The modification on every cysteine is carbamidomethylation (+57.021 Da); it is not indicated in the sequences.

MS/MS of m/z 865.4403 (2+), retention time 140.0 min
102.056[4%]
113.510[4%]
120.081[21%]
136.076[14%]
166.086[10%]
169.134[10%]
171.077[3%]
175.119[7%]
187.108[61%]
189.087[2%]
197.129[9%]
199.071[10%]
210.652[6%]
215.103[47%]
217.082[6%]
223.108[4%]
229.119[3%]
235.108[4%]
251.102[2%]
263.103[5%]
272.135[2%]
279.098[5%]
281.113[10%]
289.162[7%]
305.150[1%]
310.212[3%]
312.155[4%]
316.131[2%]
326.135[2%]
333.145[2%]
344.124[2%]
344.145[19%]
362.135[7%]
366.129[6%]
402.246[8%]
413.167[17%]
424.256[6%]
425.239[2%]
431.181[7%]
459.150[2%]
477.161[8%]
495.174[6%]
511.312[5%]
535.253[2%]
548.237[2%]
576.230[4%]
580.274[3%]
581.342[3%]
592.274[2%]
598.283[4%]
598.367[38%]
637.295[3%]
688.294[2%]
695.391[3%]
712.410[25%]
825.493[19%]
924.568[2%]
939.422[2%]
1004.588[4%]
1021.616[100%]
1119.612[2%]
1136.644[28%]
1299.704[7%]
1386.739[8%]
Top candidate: DVESYDPVLNPVLNR, 99%
Modified residues: none; Calculated monoisotopic mass: 1728.8683 Da; Mass error: -1.3 ppm; Matched intensity: 83%; Backbone bonds with an ion: 12 of 14; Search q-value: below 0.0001; Source protein: Cytoplasmic dynein 1 heavy chain 1 (DYNC1H1, Q14204); Position in protein: 3637-3651; Organism: Homo sapiens; Precursor neutral mass: 1728.866 Da; Stretches of unproven order: D1-V2, P11-V12
Explained peaks: 1021.616 (y9), 187.108 (a2), 215.103 (b2), 598.367 (y5), 1136.644 (y10), 712.410 (y6), 825.493 (y7), 344.145 (b3), 413.167 (b4-H2O), 136.076 (imm. Y), 199.071 (int. ES-H2O), 169.134 (int. PV-CO), 197.129 (int. PV), 1386.739 (y12), 402.246 (y3), 175.119 (y1), 289.162 (y2), 431.181 (b4), 1299.704 (y11), 495.174 (int. ESYD), 217.082 (int. ES), 366.129 (int. SYD), 424.256 (int. PVLN), 279.098 (int. YD), 511.312 (y9^2+), 312.155 (int. DPV), 223.108 (int. SY-CO), 576.230 (b5-H2O), 102.056 (imm. E), 1004.588 (y9-NH3), 310.212 (int. PVL), 581.342 (y5-NH3), 229.119 (int. VE), 251.102 (int. SY), 272.135 (y2-NH3), 924.568 (y8), 326.135 (b3-H2O), 189.087 (int. ES-CO), 425.239 (int. DPVL), 1119.612 (y10-NH3)

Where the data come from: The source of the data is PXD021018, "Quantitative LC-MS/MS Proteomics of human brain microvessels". Source species: Homo sapiens. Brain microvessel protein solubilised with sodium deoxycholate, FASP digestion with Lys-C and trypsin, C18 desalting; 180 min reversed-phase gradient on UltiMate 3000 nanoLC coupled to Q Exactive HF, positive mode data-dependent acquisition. Digestion: trypsin. How were the spectra acquired? On Q Exactive HF, using HCD.